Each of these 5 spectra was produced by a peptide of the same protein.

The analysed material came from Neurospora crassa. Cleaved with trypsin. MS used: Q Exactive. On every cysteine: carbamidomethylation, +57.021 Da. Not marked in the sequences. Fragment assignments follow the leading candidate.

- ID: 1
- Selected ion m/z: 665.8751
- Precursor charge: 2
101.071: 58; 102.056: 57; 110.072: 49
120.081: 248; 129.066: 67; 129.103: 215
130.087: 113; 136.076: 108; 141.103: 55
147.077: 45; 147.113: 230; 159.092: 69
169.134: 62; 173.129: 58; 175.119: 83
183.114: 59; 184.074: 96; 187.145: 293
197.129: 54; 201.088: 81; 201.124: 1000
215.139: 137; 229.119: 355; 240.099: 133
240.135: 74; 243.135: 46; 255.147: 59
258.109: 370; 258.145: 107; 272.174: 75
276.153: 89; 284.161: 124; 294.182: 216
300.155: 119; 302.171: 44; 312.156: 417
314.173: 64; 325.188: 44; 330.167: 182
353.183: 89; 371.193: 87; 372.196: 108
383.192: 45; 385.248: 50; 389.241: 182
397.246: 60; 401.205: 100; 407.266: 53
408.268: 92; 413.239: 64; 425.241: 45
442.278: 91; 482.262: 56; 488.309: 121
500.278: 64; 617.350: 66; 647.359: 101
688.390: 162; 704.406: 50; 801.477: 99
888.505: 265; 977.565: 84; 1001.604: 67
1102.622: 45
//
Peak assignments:
immonium E	102.056
y1-H2O	129.103
y1-NH3	130.087
y1	147.113
int(LT-CO)	187.145
int(LT-H2O)	197.129
int(AE)	201.088
a2	201.124
int(LT)	215.139
b2	229.119
int(LE)	243.135
y2-H2O	258.145
y2	276.153
int(AEV)	300.155
a3	302.171
b3-H2O	312.156
int(LAE)	314.173
b3	330.167
int(LSLA)	385.248
y3	389.241
int(SLAE)	401.205
int(LAEV)	413.239
b4-H2O	425.241
y4	488.309
y5	617.350
y6	688.390
y7	801.477
y8	888.505
Candidates: {"DLTLSLAEVLEK": "almost certain"}

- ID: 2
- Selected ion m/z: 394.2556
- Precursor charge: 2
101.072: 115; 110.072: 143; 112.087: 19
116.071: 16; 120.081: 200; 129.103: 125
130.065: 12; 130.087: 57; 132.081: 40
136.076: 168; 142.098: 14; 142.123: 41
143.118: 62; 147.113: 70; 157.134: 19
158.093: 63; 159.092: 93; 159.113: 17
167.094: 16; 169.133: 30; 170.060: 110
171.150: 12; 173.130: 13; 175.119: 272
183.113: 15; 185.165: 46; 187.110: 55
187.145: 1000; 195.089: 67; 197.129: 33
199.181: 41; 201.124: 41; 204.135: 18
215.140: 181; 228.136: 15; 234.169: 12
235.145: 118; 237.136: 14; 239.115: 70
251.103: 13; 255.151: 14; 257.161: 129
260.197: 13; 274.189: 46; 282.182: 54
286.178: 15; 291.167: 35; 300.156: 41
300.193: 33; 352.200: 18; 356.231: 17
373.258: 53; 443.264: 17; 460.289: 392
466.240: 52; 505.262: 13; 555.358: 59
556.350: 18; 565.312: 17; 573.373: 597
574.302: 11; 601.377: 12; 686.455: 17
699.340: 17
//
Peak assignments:
immonium R-NH3	112.087
y1-NH3	158.093
int(SV-CO)	159.113
int(IS-CO)	173.130
y1	175.119
int(IS-H2O)	183.113
int(SV)	187.110
a2	187.145
b2-H2O	197.129
int(IS)	201.124
b2	215.140
y2-NH3	257.161
y2	274.189
int(ISV-H2O)	282.182
int(SVV)	286.178
int(ISV)	300.193
y3-NH3	356.231
y3	373.258
y4-NH3	443.264
y4	460.289
y5-H2O	555.358
y5-NH3	556.350
y5	573.373
y6	686.455
Candidates: {"TLISVVR": "almost certain"}

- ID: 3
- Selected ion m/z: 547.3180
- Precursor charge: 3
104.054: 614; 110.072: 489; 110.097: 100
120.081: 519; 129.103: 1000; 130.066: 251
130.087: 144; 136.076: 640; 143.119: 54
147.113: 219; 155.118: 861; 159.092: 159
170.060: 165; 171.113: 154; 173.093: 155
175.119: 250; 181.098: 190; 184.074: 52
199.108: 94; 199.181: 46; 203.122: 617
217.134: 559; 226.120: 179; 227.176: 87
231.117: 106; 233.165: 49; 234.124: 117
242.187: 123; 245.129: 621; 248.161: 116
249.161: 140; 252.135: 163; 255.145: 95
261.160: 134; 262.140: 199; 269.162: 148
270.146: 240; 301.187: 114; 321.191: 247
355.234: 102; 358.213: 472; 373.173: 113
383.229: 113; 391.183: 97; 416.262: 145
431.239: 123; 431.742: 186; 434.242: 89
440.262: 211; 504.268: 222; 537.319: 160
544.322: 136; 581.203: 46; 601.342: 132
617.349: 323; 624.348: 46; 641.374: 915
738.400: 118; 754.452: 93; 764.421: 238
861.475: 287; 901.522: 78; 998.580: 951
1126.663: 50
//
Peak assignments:
immonium M	104.054
immonium F	120.081
y1	175.119
int(PTA-H2O)	252.135
int(PTA)	270.146
y5²⁺	321.191
int(PFL)	358.213
int(PTAL)	383.229
y3	416.262
y4	544.322
b6-H2O	624.348
y5	641.374
y6	754.452
y7	901.522
y8	998.580
y9	1126.663
Candidates: {"MPTALKPFLPQLQR": "almost certain"}

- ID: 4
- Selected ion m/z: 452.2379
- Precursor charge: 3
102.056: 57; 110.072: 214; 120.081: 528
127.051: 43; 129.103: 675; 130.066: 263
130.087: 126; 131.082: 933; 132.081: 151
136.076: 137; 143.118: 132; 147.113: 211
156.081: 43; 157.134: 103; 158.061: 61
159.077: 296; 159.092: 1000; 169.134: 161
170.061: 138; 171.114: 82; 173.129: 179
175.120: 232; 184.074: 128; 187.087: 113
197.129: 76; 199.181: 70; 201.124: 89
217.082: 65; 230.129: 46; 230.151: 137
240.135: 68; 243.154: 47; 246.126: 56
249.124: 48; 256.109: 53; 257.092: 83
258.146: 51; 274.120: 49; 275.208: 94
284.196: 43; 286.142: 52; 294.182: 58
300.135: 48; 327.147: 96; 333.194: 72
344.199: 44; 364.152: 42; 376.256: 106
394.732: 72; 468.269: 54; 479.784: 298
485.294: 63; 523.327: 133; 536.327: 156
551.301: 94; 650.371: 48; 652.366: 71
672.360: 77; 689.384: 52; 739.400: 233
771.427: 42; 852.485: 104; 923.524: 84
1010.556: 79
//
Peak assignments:
immonium E	102.056
immonium F	120.081
y1-H2O	129.103
y1-NH3	130.087
a2	131.082
y1	147.113
b2	159.077
immonium W	159.092
int(LS-CO)	173.129
int(LS)	201.124
int(SE)	217.082
int(TK)	230.151
int(WS-CO)	246.126
int(FT)	249.124
int(WS-H2O)	256.109
int(WS)	274.120
y2	275.208
b3-H2O	327.147
int(SEF)	364.152
y3	376.256
y4	523.327
y5	652.366
y6	739.400
y7	852.485
y8	923.524
y9	1010.556
Candidates: {"SAWSALSEFTKK": "almost certain"}

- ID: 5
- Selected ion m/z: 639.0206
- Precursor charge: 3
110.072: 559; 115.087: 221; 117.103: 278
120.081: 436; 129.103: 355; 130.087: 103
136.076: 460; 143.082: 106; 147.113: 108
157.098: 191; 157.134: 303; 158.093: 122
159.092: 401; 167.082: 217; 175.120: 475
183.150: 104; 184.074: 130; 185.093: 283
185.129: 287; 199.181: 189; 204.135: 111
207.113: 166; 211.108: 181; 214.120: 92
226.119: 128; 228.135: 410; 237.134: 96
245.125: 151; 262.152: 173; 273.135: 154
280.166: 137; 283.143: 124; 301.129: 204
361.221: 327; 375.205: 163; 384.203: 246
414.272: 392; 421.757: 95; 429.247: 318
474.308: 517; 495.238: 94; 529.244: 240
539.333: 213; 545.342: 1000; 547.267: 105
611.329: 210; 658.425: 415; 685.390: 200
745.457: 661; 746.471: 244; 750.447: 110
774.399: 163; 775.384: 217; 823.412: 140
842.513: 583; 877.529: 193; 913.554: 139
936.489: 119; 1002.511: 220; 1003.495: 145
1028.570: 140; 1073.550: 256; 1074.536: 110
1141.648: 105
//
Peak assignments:
immonium H	110.072
immonium F	120.081
immonium Y	136.076
int(PS-CO)	157.098
int(LA-CO)	157.134
y1-NH3	158.093
int(PS-H2O)	167.082
y1	175.120
int(PS)	185.093
int(LA)	185.129
b2-NH3	211.108
b2	228.135
int(VH)	237.134
y2-NH3	245.125
y2	262.152
int(HY-CO)	273.135
int(HY)	301.129
y3	361.221
b3	375.205
int(FVH)	384.203
y8²⁺	421.757
y4	474.308
int(HYLD)	529.244
y5	545.342
int(FVHY)	547.267
b5	611.329
y6	658.425
y7	745.457
b6	774.399
y8	842.513
y9	913.554
b8	1002.511
y10	1028.570
b9	1073.550
y11	1141.648
Candidates: {"VQFVHYLDAPSLALVSR": "almost certain"}

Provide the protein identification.
eIF-2-alpha kinase activator GCN1 (NCU05803, Q7S5P0).